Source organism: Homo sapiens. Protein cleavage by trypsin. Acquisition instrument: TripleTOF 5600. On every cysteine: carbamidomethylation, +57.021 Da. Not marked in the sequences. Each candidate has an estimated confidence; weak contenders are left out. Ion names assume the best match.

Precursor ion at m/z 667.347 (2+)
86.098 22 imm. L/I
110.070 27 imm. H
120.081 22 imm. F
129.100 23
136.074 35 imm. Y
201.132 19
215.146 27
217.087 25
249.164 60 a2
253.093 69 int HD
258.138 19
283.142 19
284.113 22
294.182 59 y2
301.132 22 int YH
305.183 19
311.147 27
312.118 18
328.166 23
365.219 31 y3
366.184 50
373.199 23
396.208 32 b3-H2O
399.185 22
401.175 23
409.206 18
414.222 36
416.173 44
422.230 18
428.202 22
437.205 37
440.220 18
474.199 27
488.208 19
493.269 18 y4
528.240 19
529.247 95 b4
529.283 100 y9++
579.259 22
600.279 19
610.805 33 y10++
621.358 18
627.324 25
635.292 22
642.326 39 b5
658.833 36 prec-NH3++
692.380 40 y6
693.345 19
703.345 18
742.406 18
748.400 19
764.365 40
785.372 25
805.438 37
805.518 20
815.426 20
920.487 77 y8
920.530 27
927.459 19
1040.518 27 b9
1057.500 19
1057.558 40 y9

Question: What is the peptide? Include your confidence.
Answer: LYHDIAQQAFK [confident]

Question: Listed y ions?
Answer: y2, y3, y4, y6, y8, y9 and y10.